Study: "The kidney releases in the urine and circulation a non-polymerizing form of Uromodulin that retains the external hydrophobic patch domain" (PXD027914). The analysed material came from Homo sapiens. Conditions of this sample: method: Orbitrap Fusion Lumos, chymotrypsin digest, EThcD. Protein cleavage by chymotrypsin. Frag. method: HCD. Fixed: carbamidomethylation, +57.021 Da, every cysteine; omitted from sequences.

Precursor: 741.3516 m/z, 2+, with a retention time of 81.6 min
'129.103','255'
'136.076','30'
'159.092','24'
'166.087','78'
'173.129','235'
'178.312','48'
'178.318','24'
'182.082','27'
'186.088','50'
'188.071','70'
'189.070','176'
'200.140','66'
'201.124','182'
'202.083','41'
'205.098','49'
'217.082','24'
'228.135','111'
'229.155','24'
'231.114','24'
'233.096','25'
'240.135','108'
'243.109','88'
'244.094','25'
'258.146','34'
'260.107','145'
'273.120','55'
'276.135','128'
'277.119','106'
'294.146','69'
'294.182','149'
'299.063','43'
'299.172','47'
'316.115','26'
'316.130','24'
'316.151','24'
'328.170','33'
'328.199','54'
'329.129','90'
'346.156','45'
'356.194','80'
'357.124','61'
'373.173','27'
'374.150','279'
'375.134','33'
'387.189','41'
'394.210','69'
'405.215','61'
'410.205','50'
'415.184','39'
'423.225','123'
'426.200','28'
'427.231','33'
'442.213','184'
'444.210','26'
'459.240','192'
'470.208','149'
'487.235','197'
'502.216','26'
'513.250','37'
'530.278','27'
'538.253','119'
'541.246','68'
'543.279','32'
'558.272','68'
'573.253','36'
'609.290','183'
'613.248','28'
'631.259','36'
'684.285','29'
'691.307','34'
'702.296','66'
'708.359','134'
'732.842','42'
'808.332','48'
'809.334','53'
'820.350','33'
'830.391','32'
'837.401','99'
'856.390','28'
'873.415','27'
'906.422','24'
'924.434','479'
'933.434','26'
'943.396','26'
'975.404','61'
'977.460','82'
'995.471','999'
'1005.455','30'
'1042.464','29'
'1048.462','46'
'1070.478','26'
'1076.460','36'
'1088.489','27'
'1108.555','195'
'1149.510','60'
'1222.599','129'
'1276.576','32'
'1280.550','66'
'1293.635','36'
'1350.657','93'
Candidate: MGANIASEVADEKF
Reliability: secure
Mods: none | Calculated monoisotopic mass: 1480.6868 Da | Error: +1.2 ppm | Share of listed intensity explained: 63% | Cleavages seen: 13 of 13 | From protein: Glycerol-3-phosphate dehydrogenase [NAD(+)], cytoplasmic (GPD1, P21695)
Fragment annotation: y_1 = 166.087 | internal-AN = 186.088 | b_2 = 189.070 | internal-NI-CO = 200.140 | internal-SE = 217.082 | internal-NI = 228.135 | internal-EK-H2O = 240.135 | internal-GAN = 243.109 | internal-EK = 258.146 | b_3 = 260.107 | y_2 = 294.182 | internal-ANI = 299.172 | internal-ADE = 316.115 | internal-SEV = 316.151 | a_4 = 346.156 | internal-GANI = 356.194 | b_4-NH3 = 357.124 | internal-DEK = 373.173 | b_4 = 374.150 | internal-ASEV = 387.189 | y_3-H2O = 405.215 | internal-EVAD = 415.184 | y_3 = 423.225 | internal-ADEK = 444.210 | a_5 = 459.240 | b_5-NH3 = 470.208 | b_5 = 487.235 | a_6 = 530.278 | y_4 = 538.253 | b_6-NH3 = 541.246 | b_6 = 558.272 | y_5 = 609.290 | y_6 = 708.359 | precursor-NH3(2+) = 732.842 | y_7 = 837.401 | b_9-NH3 = 856.390 | b_9 = 873.415 | y_8-H2O = 906.422 | y_8 = 924.434 | y_9-H2O = 977.460 | y_9 = 995.471 | y_10 = 1108.555 | y_11 = 1222.599 | y_12 = 1293.635 | y_13 = 1350.657